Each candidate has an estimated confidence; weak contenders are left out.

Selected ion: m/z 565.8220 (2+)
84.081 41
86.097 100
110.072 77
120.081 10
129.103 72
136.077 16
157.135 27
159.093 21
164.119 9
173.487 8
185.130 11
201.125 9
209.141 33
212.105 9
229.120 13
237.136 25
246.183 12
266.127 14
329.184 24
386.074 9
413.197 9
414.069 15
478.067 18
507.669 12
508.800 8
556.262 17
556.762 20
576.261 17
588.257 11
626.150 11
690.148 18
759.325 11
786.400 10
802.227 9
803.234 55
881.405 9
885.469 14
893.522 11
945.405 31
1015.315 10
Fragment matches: 246.18 = y2 | 266.13 = b2 | 413.20 = b3 | 576.26 = b4 | 786.40 = b6 | 885.47 = b7 | 84.08 = imm. K-NH3 | 86.10 = imm. L/I | 110.07 = imm. H | 120.08 = imm. F | 136.08 = imm. Y
Interpretation: HQFYPLVKV (very strong)
Mods: none | Precursor mass error: +0.9 ppm | Cleavages seen: 5 of 8 | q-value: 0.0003 | Observed mass: 1129.629 Da | Order taken from the database: H1-Q2, P5-L6, K8-V9

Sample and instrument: Organism: Homo sapiens. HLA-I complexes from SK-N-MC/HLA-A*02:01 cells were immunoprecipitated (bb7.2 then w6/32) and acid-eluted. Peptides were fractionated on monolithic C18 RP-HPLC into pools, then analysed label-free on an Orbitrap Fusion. Conditions of this sample: run type: fraction series; strain: SK-N-MC expressing HLA-A*02:01; material: cells; health: Ewing sarcoma; treatment: interferon gamma; dose: 100 IU/mL; time: 24 h; extract: HLA class I peptides (bb7.2 immunoprecipitation); fraction: 2. The analysis was done without digesting the sample with a protease. Instrument and fragmentation method: Orbitrap Fusion, HCD.